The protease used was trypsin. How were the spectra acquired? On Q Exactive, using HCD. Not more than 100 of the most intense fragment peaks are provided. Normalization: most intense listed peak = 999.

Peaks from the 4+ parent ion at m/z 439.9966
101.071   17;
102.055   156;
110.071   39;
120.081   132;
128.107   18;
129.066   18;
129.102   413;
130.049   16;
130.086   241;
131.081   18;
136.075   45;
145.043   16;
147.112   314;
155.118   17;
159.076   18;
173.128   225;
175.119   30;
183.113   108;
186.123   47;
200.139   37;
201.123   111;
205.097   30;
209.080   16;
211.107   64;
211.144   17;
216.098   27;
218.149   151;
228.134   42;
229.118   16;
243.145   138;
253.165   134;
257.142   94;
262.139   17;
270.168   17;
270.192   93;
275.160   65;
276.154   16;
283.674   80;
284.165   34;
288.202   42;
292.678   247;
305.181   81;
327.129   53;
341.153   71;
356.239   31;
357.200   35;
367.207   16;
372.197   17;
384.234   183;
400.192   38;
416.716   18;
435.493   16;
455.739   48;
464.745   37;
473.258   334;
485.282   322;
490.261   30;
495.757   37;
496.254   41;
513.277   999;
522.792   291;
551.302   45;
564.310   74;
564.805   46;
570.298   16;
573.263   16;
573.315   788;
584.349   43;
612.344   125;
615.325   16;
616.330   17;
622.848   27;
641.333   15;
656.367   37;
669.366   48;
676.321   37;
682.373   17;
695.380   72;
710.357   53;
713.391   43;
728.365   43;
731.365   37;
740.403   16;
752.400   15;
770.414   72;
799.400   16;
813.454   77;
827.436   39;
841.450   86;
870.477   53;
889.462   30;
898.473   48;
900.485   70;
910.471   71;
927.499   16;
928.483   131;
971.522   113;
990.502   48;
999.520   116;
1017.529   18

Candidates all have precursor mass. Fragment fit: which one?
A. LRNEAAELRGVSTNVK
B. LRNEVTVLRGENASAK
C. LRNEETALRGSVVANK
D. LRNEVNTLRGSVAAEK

Option B. Matched b and y ions: 6 for A, 18 for B, 9 for C and 10 for D.

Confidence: 0.99
Assigned peaks:
102.055 Imm-E
129.102 y1-H2O
130.086 y1-NH3
131.081 internal AS-CO
147.112 y1
159.076 internal AS
200.139 y2-H2O
201.123 y2-NH3
211.107 internal EV-H2O
218.149 y2
229.118 internal EV
253.165 b2-NH3
257.142 b4++
270.192 b2
305.181 y3
356.239 a3
357.200 b6++
367.207 b3-NH3
384.234 b3
400.192 internal RNE
416.716 y8++
435.493 precursor-H2O++++
464.745 y9-NH3++
473.258 y9++
485.282 a4
490.261 y5
496.254 b4-NH3
513.277 b4
522.792 y10++
564.310 y11-H2O++
564.805 y11-NH3++
573.315 y11++
584.349 a5
612.344 b5
622.848 y12++
676.321 y7
682.373 b12-H2O++
695.380 b6-H2O
713.391 b6
770.414 b14++
927.499 y9-H2O
928.483 y9-NH3